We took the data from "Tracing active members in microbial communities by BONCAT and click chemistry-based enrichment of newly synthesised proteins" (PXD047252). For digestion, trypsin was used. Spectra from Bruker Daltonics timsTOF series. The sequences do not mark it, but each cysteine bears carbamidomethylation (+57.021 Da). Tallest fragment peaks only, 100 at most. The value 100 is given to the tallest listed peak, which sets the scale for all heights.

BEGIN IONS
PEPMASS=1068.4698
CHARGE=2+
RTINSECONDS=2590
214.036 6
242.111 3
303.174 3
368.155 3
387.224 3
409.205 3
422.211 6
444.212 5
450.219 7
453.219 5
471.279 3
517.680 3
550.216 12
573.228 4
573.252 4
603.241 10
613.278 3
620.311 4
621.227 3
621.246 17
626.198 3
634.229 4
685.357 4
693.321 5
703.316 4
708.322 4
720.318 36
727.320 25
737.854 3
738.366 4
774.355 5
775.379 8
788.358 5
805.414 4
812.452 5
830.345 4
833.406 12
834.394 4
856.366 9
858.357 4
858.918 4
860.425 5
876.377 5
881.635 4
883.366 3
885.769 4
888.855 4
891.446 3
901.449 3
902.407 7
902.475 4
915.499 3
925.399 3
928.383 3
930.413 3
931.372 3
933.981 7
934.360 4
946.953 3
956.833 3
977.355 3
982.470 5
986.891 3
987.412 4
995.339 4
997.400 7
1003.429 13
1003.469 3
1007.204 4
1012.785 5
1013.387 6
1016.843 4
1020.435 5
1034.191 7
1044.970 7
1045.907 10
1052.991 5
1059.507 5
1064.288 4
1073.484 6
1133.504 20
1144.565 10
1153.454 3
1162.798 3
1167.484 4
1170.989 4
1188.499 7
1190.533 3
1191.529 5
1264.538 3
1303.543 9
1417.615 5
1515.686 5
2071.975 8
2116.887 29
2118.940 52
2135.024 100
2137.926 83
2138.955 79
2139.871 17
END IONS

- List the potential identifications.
  ADFTDAVIDNAFEGGYM[Oxidation]AGR (99%)

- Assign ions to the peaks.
  b7 at 720.318, y7 at 727.320, b11 at 1133.504, b6 at 621.246, y9 at 1003.429, b8 at 833.406, b5 at 550.216, b6-H2O at 603.241, y12 at 1303.543, y8 at 856.366, y11 at 1188.499, y4 at 450.219, y14 at 1515.686, a8 at 805.414, y3 at 303.174, y5 at 613.278, b9-H2O at 930.413

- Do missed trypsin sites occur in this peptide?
  None were missed.

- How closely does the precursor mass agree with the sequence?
  The expected m/z is 1068.4706, making the error -0.7 ppm.

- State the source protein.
  HTH-type transcriptional repressor PurR (purR, P0ACP8, Escherichia coli), residues 152 to 171.